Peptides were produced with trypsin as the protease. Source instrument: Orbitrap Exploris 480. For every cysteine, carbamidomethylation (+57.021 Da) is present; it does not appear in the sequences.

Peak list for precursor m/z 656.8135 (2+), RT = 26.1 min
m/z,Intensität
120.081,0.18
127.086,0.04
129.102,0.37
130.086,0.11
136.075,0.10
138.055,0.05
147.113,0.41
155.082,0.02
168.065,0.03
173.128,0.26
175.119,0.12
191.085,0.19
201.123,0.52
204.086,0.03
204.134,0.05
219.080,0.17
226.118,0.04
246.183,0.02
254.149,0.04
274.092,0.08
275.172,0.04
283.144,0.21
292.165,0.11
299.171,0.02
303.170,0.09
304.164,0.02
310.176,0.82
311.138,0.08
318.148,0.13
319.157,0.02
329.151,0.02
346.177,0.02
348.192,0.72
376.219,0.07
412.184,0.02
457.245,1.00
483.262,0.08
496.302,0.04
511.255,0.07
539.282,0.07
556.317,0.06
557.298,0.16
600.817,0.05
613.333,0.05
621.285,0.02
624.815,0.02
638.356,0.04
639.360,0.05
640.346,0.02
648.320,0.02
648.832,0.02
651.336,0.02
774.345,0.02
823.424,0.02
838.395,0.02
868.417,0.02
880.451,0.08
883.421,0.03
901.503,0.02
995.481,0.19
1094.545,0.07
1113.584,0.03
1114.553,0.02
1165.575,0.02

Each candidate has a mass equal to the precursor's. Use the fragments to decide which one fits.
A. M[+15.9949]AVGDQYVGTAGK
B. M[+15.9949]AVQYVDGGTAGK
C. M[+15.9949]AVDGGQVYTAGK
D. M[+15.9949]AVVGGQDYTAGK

Chosen: C (M[+15.9949]AVDGGQVYTAGK). Number of matched b and y ions: 11 for A, 9 for B, 14 for C and 11 for D.

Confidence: 99%
Identified fragments: 129.102 is y_1-18, 130.086 is y_1-17, 136.075 is Y immonium, 147.113 is y_1, 155.082 is b_2-64, 191.085 is a_2, 204.134 is y_2, 219.080 is b_2, 254.149 is b_3-64, 275.172 is y_3, 318.148 is b_3, 376.219 is y_4, 539.282 is y_5, 624.815 is precursor-64(2+), 638.356 is y_6, 774.345 is b_8, 823.424 is y_8, 880.451 is y_9, 995.481 is y_10, 1094.545 is y_11, 1165.575 is y_12